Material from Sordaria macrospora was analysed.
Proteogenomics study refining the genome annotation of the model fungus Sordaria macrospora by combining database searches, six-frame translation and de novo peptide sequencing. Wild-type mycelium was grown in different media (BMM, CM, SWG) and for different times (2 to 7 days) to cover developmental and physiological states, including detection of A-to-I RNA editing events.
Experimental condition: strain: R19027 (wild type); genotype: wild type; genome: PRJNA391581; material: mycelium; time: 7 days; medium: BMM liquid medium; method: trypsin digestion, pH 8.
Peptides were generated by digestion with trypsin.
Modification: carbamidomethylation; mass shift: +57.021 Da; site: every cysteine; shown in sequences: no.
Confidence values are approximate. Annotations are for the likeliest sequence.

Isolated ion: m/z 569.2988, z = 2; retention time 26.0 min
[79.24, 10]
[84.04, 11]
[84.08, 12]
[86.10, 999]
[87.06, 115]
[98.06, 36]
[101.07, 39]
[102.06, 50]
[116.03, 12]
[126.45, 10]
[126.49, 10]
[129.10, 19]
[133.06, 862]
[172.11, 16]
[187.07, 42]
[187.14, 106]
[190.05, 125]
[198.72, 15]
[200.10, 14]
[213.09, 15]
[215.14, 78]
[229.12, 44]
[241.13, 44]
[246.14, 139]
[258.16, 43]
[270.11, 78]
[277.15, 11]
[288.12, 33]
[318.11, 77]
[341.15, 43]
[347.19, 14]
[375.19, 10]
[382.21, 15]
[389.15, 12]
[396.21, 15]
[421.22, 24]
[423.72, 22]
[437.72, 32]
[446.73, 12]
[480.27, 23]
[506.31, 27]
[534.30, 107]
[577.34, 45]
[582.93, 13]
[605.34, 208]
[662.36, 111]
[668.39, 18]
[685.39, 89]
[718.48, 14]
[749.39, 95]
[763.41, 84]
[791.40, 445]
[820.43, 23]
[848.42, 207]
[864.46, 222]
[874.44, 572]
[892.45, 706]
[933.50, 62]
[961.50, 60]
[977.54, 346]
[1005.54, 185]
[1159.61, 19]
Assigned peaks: imm(E-18) (84.04), imm(L/I) (86.10), imm(N) (87.06), imm(E) (102.06), y(1)-17 (116.03), y(1) (133.06), internal GE (187.07), internal TI-28 (187.14), internal TI (215.14), y(2)-17 (229.12), b(2)-17 (241.13), y(2) (246.14), b(2) (258.16), internal GET-18 (270.11), internal YL (277.15), internal GET (288.12), y(3) (347.19), b(7)^2 (396.21), b(3) (421.22), b(8)-18^2 (437.72), b(8)^2 (446.73), a(4) (506.31), b(4) (534.30), a(5) (577.34), b(5) (605.34), b(6) (662.36), a(7) (763.41), b(7) (791.40), a(8) (864.46), b(8)-18 (874.44), b(8) (892.45), a(9) (977.54), b(9) (1005.54)
Peptide call: TRYLAGETIN
Confidence: 0.99
Close rivals: n/a
Mods: none
Mass error: +0.4 ppm
Explained intensity: 84%
Bond coverage: 8 of 9
Organism: Sordaria macrospora
Measured neutral mass: 1136.583 Da
Order taken from the database: T1-R2